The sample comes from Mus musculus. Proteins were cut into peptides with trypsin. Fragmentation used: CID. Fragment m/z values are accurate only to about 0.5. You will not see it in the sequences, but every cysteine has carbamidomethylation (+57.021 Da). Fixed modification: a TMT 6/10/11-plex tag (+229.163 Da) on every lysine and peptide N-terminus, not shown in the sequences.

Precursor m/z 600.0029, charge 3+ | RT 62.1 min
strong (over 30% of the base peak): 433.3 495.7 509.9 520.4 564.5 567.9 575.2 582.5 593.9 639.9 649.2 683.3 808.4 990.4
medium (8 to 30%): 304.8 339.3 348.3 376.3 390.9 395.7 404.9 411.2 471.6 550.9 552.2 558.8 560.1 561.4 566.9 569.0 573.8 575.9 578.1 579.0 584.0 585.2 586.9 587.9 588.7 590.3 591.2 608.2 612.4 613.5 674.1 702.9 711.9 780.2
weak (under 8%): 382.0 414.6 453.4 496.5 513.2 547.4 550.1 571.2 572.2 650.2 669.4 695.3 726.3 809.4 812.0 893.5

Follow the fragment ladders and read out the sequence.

At charge 3+, a precursor m/z of 600.0029 gives a neutral mass of 1796.987 Da.

y ions, from the C-terminus, starting at water plus a proton (19.018):
y1 376.3: +357.3 = K(+229.16)
y2 433.3: +57.0 = G
y3 520.4: +87.1 = S
y4 649.2: +128.8 = E
y5 780.2: +131.0 = M
y6 893.5: +113.3 = L/I
y7 990.4: +96.9 = P
Last y ion to whole peptide (MH+): 807.6 = a stretch that the mass alone does not identify

b series from the N-terminal end, starting value H+ (1.007):
b ion 608.2: +607.2 = a stretch that the mass alone does not identify
b ion 695.3: +87.1 = S
b ion 808.4: +113.1 = L/I

The steps fix [607.2]SLPLMESGK, where a mass stands for residues that they leave open. Leu and Ile weigh the same, so both are written L.

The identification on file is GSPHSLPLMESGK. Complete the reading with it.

Gap 607.2 -> [+229.1629]-GSPH (607.328)
Its calculated mass is 1796.986 Da, and the precursor gives 1796.987.

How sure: 99%
Peak identities: y1 376.3; y2 433.3; y3 520.4; y4 649.2; y5 780.2; y5^2 390.9; y6 893.5; y7 990.4; y7^2 495.7; y8^2 552.2; b4 608.2; b4^2 304.8; b5 695.3; b5^2 348.3; b6 808.4; b6^2 404.9; b7^2 453.4; b8^2 509.9; b9^2 575.2; b10^2 639.9; b11^2 683.3; b12^2 711.9; b4-18 590.3; b6-18^2 395.7; b12-18^2 702.9; precursor-18^3 593.9; y4 isotope 650.2; b6 isotope 809.4